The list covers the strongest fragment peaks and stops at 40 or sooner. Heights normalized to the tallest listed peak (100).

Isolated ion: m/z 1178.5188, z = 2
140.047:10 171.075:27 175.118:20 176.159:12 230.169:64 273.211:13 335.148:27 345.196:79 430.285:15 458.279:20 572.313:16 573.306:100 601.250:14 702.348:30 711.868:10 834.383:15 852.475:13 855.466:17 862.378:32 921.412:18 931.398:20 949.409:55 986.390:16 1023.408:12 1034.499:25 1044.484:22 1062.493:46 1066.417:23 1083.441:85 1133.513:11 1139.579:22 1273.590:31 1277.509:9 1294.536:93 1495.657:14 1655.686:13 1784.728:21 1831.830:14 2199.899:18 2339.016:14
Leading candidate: [TMT6plex]-DIDEC[Carbamidomethyl]SLPNPPC[Carbamidomethyl]QHEC[Carbamidomethyl]R
Confidence: 0.99
PTMs: a TMT 6/10/11-plex tag on the N-terminus, carbamidomethylation on C5, carbamidomethylation on C12 and carbamidomethylation on C16
Formula: C92[13C]4H151N28[15N]O34S3
Monoisotopic mass: 2355.0245 Da
Precursor mass error: -0.6 ppm
Explained intensity: 77%
Bonds covered: 12 of 16
Protein: EGF-like domain-containing protein (NEMVEDRAFT_v1g182469, A7RVN4)
Location: 311-327
Protein's organism: Nematostella vectensis
Observed mass: 2355.023 Da
Order not shown by the fragments: P8-N9, P11-Q13, H14-E15
Peak annotations: [(175.118, "y1"), (335.148, "y2"), (601.250, "y4"), (986.390, "y7"), (1083.441, "y8"), (1294.536, "y10"), (345.196, "b1"), (458.279, "b2"), (573.306, "b3"), (702.348, "b4"), (862.378, "b5"), (949.409, "b6"), (1062.493, "b7"), (1273.590, "b9"), (1066.417, "y8-NH3"), (1277.509, "y10-NH3"), (931.398, "b6-H2O"), (1044.484, "b7-H2O"), (430.285, "a2"), (834.383, "a5"), (921.412, "a6"), (1034.499, "a7"), (230.169, "whole tag")]

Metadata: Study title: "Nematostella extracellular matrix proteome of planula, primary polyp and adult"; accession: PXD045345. The sample is from Nematostella vectensis. Experimental condition: material: decellularized mesoglea (extracellular matrix). Protein cleavage by trypsin. Acquisition instrument: Q Exactive.